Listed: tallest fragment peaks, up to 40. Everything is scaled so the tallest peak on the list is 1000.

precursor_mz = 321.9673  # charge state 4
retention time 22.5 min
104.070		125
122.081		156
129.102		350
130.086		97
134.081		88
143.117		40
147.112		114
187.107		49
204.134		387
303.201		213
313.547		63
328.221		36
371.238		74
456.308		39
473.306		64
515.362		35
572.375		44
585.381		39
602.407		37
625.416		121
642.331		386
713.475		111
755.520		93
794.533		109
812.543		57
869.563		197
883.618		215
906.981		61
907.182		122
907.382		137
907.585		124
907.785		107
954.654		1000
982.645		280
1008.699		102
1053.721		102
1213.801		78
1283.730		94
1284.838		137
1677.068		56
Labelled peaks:
147.112 → y1
204.134 → y2
303.201 → y3
473.306 → y5
572.375 → y6
1213.801 → y11
585.381 → b5
713.475 → b6
812.543 → b7
869.563 → b8
982.645 → b9
328.221 → b9 3+
129.102 → y1-H2O
130.086 → y1-NH3
187.107 → y2-NH3
456.308 → y9-H2O 2+
794.533 → b7-H2O
954.654 → a9
1284.838 → precursor
Match: AKRTKKVGIVGK
Estimated confidence: confident, 99%
Calculated monoisotopic mass: 1283.8401 Da; Error: -0.0 ppm; Matched intensity: 59%; Residues whose order the peaks leave open: K2-K5

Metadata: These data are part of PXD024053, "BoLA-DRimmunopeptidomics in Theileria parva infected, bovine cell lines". The sample is from Bos taurus. Cell lysis, BoLA-I depletion then BoLA-DR immunoaffinity capture (ILA-21), acid elution, RP-HPLC fractionation with odd/even pooling; nanoLC-MS/MS on PepMap C18, HCD top20 on Orbitrap Fusion Lumos or Q Exactive HF-X. No protease step here; the peptides were measured undigested.